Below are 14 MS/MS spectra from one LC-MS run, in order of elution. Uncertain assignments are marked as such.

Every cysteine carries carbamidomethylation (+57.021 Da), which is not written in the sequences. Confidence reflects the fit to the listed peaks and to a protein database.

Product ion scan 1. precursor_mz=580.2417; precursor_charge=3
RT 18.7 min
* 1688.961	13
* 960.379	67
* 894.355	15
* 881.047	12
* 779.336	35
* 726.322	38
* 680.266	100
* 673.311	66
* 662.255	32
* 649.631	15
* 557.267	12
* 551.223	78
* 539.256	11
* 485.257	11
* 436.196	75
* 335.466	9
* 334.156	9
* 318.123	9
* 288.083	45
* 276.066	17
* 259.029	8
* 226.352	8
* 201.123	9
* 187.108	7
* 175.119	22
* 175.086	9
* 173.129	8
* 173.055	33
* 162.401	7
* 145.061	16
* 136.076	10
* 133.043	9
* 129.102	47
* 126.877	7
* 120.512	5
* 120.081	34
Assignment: DGDLRQCDVEDTCR
Estimated probability: 0.99
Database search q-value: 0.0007
Assignments: {"133.043": "immonium C(cam)", "145.061": "a2", "173.055": "b2", "175.119": "y1", "276.066": "int CD", "288.083": "b3", "318.123": "y2-NH3", "436.196": "y3", "539.256": "b5-H2O", "551.223": "y4", "557.267": "b5", "662.255": "y5-H2O", "680.266": "y5", "726.322": "y11++", "779.336": "y6", "894.355": "y7", "960.379": "b8"}

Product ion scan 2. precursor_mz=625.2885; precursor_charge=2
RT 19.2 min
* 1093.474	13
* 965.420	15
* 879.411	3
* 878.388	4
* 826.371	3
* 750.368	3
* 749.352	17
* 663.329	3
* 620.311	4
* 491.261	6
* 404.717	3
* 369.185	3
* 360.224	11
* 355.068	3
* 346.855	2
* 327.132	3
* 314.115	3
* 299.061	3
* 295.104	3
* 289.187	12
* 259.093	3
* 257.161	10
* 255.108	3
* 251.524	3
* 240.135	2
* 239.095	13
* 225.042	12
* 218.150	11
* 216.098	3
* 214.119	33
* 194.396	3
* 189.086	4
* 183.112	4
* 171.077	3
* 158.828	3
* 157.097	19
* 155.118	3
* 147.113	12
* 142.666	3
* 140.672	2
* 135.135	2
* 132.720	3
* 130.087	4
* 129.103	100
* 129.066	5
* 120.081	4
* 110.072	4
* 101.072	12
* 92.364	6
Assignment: GVGASEEEMAAAK
Estimated probability: 0.99
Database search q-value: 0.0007
Assignments: {"101.072": "int GA-CO", "129.066": "int GA", "129.103": "a2", "130.087": "y1-NH3", "147.113": "y1", "157.097": "b2", "214.119": "b3", "216.098": "int GAS", "218.150": "y2", "259.093": "int EE", "289.187": "y3", "360.224": "y4", "491.261": "y5", "620.311": "y6", "749.352": "y7", "878.388": "y8", "965.420": "y9", "1093.474": "y11"}

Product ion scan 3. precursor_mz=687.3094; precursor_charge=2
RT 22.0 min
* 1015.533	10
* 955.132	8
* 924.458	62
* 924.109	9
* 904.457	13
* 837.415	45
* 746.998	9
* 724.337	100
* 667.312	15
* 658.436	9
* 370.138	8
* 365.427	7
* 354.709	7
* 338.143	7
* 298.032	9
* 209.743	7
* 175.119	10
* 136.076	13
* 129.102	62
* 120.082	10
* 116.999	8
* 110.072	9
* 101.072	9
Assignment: GSSSMSLGGGYQSR
Estimated probability: 0.90
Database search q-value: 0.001
Assignments: {"101.072": "immonium Q", "136.076": "immonium Y", "175.119": "y1", "667.312": "y6", "724.337": "y7", "837.415": "y8", "924.458": "y9"}

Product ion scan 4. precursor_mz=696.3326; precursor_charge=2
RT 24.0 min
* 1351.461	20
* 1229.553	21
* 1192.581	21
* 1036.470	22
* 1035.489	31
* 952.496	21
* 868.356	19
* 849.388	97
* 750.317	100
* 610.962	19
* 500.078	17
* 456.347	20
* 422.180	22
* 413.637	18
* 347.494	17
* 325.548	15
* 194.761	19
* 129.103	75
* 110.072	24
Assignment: VGEASVVNVDCSR
Estimated probability: 0.90
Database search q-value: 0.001
Assignments: {"129.103": "a2", "422.180": "y3", "750.317": "y6", "849.388": "y7", "1035.489": "y9"}

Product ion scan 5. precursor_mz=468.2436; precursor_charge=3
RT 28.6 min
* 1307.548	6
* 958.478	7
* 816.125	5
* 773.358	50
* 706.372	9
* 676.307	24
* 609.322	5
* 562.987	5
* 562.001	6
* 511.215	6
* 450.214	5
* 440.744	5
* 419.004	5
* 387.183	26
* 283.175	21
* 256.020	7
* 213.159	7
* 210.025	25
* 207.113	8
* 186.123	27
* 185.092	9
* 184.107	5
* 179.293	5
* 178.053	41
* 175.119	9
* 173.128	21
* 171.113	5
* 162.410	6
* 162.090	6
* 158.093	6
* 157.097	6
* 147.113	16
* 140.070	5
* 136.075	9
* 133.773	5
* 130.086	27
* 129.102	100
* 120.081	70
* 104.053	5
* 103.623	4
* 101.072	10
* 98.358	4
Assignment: FSLPGKPPESMGR
Estimated probability: 0.90
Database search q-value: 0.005
Assignments: {"104.053": "immonium M", "120.081": "immonium F", "158.093": "y1-NH3", "175.119": "y1", "207.113": "a2", "283.175": "int PGK", "387.183": "y7++", "450.214": "y4", "676.307": "y6", "773.358": "y7", "958.478": "y9"}

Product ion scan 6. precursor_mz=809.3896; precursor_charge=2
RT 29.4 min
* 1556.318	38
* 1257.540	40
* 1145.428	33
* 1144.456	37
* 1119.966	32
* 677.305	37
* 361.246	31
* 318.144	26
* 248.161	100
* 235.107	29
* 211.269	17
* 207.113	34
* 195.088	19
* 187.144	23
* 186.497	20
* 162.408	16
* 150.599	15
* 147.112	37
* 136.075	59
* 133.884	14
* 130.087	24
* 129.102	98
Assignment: AYTFHGGCSYILTK
Estimated probability: 0.90
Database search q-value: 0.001
Assignments: {"129.102": "y1-H2O", "130.087": "y1-NH3", "136.075": "immonium Y", "147.112": "y1", "195.088": "int HG", "207.113": "a2", "235.107": "b2", "248.161": "y2", "318.144": "b3-H2O", "361.246": "y3", "677.305": "b6", "1144.456": "b10", "1257.540": "b11"}

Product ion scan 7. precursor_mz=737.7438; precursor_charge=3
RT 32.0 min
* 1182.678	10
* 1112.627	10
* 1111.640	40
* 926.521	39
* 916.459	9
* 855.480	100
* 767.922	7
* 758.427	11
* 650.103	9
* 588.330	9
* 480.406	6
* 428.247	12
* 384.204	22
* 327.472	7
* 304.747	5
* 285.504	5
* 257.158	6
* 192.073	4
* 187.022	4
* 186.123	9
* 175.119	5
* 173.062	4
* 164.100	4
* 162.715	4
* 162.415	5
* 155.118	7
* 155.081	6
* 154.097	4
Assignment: VFHKEFQIAGKAPGLQVWR
Estimated probability: 0.99
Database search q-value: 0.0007
Assignments: {"155.081": "int PG", "175.119": "y1", "186.123": "int GK", "384.204": "b3", "428.247": "y7++", "588.330": "y4", "758.427": "y6", "855.480": "y7", "916.459": "b7", "926.521": "y8", "1111.640": "y10", "1182.678": "y11"}

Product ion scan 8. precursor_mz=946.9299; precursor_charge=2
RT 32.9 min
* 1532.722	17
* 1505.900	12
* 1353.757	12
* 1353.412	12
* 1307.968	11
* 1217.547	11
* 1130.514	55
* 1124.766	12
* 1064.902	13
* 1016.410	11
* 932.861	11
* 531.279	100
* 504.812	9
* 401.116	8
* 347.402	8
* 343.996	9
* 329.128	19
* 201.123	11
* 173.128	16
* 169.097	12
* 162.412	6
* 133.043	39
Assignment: TVCPAFSPENCVPGTEK
Estimated probability: 0.90
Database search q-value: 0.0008
Assignments: {"133.043": "immonium C(cam)", "169.097": "int PA", "173.128": "a2", "201.123": "b2", "329.128": "int CPA", "531.279": "y5", "1130.514": "y10", "1217.547": "y11", "1532.722": "y14"}

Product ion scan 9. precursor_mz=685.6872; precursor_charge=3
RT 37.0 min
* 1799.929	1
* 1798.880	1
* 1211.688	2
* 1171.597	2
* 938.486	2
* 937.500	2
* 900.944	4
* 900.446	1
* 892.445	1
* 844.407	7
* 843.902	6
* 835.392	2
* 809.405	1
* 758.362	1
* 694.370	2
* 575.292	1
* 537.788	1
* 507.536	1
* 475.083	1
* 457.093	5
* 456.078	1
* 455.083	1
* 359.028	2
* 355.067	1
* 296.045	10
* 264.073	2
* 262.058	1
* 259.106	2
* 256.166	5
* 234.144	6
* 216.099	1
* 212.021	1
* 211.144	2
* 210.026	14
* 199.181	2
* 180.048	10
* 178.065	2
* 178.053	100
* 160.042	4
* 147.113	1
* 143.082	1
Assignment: AAIIGNSQEAYKDAFEISK
Estimated probability: 0.90
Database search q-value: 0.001
Assignments: {"143.082": "b2", "147.113": "y1", "234.144": "y2", "256.166": "b3", "694.370": "y6", "758.362": "y13++", "809.405": "y7", "835.392": "y15-NH3++", "843.902": "y15++", "844.407": "y15++ isotope", "900.446": "y16++", "937.500": "y8", "1171.597": "y10"}

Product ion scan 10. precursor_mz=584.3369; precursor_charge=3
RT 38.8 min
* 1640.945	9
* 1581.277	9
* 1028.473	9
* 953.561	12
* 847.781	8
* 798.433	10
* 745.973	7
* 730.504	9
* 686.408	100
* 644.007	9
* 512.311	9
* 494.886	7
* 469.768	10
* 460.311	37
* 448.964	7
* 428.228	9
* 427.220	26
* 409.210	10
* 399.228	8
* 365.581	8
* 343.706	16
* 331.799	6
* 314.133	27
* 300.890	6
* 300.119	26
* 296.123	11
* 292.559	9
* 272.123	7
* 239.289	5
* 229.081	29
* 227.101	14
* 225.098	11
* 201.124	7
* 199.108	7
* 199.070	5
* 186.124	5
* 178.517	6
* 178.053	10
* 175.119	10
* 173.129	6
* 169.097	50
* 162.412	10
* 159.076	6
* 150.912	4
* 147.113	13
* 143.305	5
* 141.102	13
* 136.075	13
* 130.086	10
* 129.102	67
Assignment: [Acetyl]-ADAEKKLPAVPESLLK
Estimated probability: 0.90
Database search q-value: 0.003
Assignments: {"129.102": "y1-H2O", "130.086": "y1-NH3", "147.113": "y1", "229.081": "b2", "272.123": "a3", "296.123": "int PES-H2O", "300.119": "b3", "314.133": "int PES", "343.706": "y6++", "427.220": "int PESL", "460.311": "y4", "686.408": "y6", "798.433": "b7", "953.561": "y9"}

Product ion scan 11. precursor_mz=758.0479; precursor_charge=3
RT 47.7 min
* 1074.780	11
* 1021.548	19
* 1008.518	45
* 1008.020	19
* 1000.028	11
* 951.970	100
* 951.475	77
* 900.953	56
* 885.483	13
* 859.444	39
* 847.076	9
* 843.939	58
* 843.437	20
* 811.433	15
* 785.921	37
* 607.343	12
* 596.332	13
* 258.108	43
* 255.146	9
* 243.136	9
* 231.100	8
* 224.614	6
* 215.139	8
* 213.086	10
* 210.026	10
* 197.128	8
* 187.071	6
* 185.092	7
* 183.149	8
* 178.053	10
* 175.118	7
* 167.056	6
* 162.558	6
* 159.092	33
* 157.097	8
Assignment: AGELTDDEVERVVTIMQNPR
Estimated probability: 0.90
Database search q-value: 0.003
Assignments: {"175.118": "y1", "187.071": "int GE", "197.128": "int LT-H2O", "215.139": "int LT", "255.146": "y2-NH3", "258.108": "b3", "607.343": "y10++", "785.921": "y13++", "843.437": "y14++", "859.444": "y7", "900.953": "y15++", "951.475": "y16++", "951.970": "y16++ isotope", "1008.020": "y17++"}

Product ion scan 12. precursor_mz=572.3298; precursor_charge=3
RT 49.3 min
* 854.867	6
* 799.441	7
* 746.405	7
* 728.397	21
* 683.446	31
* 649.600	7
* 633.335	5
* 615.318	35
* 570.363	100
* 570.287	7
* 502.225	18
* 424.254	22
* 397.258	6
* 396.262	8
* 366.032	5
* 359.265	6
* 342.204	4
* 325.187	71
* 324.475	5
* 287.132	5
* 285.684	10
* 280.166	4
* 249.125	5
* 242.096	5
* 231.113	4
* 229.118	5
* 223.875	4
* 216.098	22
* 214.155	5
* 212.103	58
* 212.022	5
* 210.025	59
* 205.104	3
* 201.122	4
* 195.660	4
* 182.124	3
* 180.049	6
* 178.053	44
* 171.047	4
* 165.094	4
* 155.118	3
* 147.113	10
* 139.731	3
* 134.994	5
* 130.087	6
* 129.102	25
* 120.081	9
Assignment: EFKDLLASQLPNLVK
Estimated probability: 0.90
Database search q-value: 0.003
Assignments: {"120.081": "immonium F", "129.102": "y1-H2O", "130.087": "y1-NH3", "147.113": "y1", "249.125": "a2", "285.684": "y5++", "325.187": "int LPN", "342.204": "int DLL", "359.265": "y3", "424.254": "int PNLV", "502.225": "b4-H2O", "570.363": "y5", "615.318": "b5-H2O", "683.446": "y6", "728.397": "b6-H2O", "746.405": "b6", "799.441": "b7-H2O"}

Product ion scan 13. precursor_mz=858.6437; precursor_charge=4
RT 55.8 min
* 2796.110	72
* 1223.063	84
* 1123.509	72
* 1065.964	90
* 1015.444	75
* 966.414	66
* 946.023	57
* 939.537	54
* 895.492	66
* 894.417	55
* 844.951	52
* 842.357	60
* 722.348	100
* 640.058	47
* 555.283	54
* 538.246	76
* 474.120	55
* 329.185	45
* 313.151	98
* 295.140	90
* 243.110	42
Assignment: PSQLESSMQSLITVFHCYADKDGDCNTLSK
Estimated probability: 0.60
Assignments: {"295.140": "b3-H2O", "313.151": "b3", "329.185": "int SQL", "538.246": "b5-NH3", "555.283": "b5", "722.348": "y6", "842.357": "b8-H2O", "1015.444": "y17++", "1065.964": "y18++"}

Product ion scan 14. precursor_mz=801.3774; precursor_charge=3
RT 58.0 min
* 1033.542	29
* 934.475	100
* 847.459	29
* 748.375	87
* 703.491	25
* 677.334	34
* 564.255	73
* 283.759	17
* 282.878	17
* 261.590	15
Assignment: FVECFIAEQNMVSVAIGCATR
Estimated probability: 0.90
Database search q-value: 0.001
Assignments: {"564.255": "y5", "677.334": "y6", "748.375": "y7", "934.475": "y9", "1033.542": "y10"}

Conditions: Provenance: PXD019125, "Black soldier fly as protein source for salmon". Material from Salmo salar was analysed. Experimental condition: material: skin mucus; time: 7 weeks of feeding. Digestion of the proteins employed trypsin. The fragmentation method was HCD, and the measurements were made on Q Exactive.